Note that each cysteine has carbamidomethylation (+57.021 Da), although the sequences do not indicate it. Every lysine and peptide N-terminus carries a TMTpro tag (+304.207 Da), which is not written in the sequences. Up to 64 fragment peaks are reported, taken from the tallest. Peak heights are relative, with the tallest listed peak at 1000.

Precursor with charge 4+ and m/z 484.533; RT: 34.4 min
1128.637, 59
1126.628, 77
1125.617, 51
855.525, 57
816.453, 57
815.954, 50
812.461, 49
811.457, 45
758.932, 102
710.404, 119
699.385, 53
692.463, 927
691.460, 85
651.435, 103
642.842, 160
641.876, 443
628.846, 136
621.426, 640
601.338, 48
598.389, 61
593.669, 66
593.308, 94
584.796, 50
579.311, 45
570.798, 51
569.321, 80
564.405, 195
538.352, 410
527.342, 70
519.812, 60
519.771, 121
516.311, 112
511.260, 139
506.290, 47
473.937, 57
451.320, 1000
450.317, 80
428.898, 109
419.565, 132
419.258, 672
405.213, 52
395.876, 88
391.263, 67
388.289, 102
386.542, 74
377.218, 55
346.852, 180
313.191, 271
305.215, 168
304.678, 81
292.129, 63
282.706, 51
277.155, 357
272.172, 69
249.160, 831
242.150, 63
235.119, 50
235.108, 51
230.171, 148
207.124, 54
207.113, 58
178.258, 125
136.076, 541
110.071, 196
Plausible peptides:
1) NPHNDRFVLSK (99%)
Modified residues: only the fixed ones; Matched intensity: 44%; Cleavages seen: 9 of 10; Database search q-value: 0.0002; From protein: Transketolase (Tkt, P40142); Residues: 65-75; Species: Mus musculus; Measured neutral mass: 1934.103 Da; Order not shown by the fragments: N4-D5
Assigned peaks:
451.320 → y(1)
538.352 → y(2)
651.435 → y(3)
527.342 → y(6)^2
641.876 → y(8)^2
710.404 → y(9)^2
473.937 → y(9)^3
758.932 → y(10)^2
506.290 → y(10)^3
419.258 → b(1)
516.311 → b(2)
519.771 → b(6)^2
346.852 → b(6)^3
593.308 → b(7)^2
395.876 → b(7)^3
642.842 → b(8)^2
428.898 → b(8)^3
699.385 → b(9)^2
511.260 → b(6)-17^2
584.796 → b(7)-17^2
391.263 → a(1)
207.124 → int. PH-28
235.119 → int. PH
110.071 → imm. H
305.215 → cleaved tag

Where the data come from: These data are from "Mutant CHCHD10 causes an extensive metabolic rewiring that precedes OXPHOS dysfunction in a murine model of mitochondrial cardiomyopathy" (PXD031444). Taxonomy: Mus musculus. Experimental condition: material: heart. Proteins were digested with trypsin. Instrument used: Orbitrap Fusion Lumos. Fragmentation used: HCD.